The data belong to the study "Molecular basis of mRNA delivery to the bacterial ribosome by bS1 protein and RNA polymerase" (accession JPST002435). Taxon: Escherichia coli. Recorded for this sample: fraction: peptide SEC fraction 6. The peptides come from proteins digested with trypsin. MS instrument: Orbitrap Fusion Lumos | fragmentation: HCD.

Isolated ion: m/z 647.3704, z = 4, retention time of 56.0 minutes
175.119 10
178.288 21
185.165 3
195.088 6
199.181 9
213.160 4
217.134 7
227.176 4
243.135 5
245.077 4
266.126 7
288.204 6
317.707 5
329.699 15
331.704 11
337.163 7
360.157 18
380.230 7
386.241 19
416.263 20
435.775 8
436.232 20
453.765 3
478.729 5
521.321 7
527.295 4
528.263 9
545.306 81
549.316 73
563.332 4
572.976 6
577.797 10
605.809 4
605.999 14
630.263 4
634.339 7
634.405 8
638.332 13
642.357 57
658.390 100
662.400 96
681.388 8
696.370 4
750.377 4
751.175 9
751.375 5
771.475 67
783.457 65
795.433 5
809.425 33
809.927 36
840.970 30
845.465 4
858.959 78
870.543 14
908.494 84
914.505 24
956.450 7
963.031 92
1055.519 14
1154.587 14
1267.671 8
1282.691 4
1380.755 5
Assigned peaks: 175.119 [y1 +R], 288.204 [y2 +I], 416.263 [y3 +Q], 545.306 [y4 +E], 658.390 [y5 +I], 329.699 [y5^2], 771.475 [y6 +L], 386.241 [y6^2], 870.543 [y7 +V], 435.775 [y7^2], 783.457 [y13^2], 840.970 [y14^2 +D], 914.505 [y15^2 +F], 963.031 [y16^2 +P], 642.357 [y16^3], 195.088 [b2 +GH], 266.126 [b3 +A], 337.163 [b4 +A], 436.232 [b5 +V], 549.316 [b6 +L], 662.400 [b7 +L], 331.704 [b7^2], 380.230 [b8^2 +P], 453.765 [b9^2 +F], 809.425 [b15^2], 858.959 [b16^2 +V], 572.976 [b16^3], 908.494 [b17^2 +V], 605.999 [b17^3], 681.388 [b19^3 +LI], 527.295 [y4-H2O], 521.321 [a6], 634.405 [a7], 185.165 [internal VL-CO], 199.181 [internal LL-CO], 213.160 [internal VL], 227.176 [internal LL], 243.135 [internal IE], 245.077 [internal DE], 360.157 [internal PFD], 696.370 [internal PVRDEV], 809.927 [b15^2 iso1]
Rank 1: GHAAVLLPFDPVRDEVVLIEQIR
Match confidence: 99%
Chemical formula: C118H192N32O33; Error: +7.5 ppm; Bond coverage: 17 of 22; Taxon: Escherichia coli; Measured neutral mass: 2585.452 Da